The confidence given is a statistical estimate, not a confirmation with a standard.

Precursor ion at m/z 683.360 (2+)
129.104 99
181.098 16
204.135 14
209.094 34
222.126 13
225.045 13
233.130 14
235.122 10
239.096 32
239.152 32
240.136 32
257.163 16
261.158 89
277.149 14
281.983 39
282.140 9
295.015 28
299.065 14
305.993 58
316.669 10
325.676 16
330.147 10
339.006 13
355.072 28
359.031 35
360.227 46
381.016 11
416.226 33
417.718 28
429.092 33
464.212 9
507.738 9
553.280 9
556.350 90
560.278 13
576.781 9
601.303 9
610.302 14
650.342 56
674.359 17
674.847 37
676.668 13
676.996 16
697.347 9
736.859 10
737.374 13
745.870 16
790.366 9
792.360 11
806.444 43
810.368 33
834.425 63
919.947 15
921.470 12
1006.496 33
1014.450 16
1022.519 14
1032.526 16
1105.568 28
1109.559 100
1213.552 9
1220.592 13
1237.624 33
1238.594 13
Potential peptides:
* KQSTDSYPVVGGK, firm, 99%
Molecular formula: C59H96N16O21
Calculated mass: 1364.6936 Da
Intensity explained: 51%
Bond coverage: 10 of 12
Species: Homo sapiens
Precursor neutral mass: 1364.705 Da
Order taken from the database: S6-Y7, P8-V9
Peak assignments:
y2	204.135
y3	261.158
y4	360.227
y6	556.350
y8	806.444
y9	921.470
y10	1022.519
y11	1109.559
y12	1237.624
b2	257.163
b5	560.278
b7	810.368
b9	1006.496
b10	1105.568
b10^2	553.280
b12^2	610.302
y1-18	129.104
y12-17	1220.592
b2-18	239.152
b2-17	240.136
b7-18	792.360
b12-18^2	601.303
precursor-18^2	674.359
precursor-17^2	674.847

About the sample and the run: This one is from Homo sapiens. Fragmentation was done with HCD.